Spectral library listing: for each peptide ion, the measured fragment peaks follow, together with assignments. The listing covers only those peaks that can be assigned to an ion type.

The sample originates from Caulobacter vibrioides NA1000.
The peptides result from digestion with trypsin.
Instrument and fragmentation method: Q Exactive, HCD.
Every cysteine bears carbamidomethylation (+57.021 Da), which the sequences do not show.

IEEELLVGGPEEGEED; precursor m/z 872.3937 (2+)
m/z 614.304 (999) <b(5)>
m/z 918.329 (951) <y(9)>
m/z 245.076 (783) <y(2)-H2O>
m/z 501.219 (583) <b(4)>
m/z 243.133 (568) <b(2)>
m/z 727.388 (540) <b(6)>
m/z 372.175 (520) <b(3)>
m/z 1017.406 (488) <y(10)>
m/z 483.209 (480) <b(4)-H2O>
m/z 356.144 (444) <internal PEE>
m/z 804.283 (294) <y(7)>
m/z 578.192 (234) <y(5)>
m/z 485.259 (226) <internal EELL>
m/z 900.319 (208) <y(9)-H2O>
Conf.: 99%

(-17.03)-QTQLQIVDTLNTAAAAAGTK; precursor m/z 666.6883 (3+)
m/z 341.145 (999) <b(3)>
m/z 323.135 (674) <b(3)-H2O>
m/z 589.330 (612) <y(7)>
m/z 454.229 (536) <b(4)>
m/z 875.457 (487) <y(10)>
m/z 660.367 (459) <y(8)>
m/z 695.372 (389) <b(6)>
m/z 582.287 (320) <b(5)>
m/z 761.413 (302) <y(9)>
m/z 518.293 (243) <y(6)>
m/z 857.448 (228) <y(10)-H2O>
m/z 858.439 (227) <y(10)-NH3>
m/z 447.256 (205) <y(5)>
m/z 242.150 (155) <internal QL>
m/z 426.235 (153) <a(4)>
m/z 429.231 (138) <y(10)-H2O^2>
m/z 305.182 (129) <y(3)>
m/z 376.218 (128) <y(4)>
m/z 1204.620 (121) <y(13)>
m/z 316.150 (106) <internal VDT>
m/z 794.441 (106) <b(7)>
m/z 214.155 (99) <internal QL-CO>
m/z 217.081 (70) <internal DT>
Conf.: 99%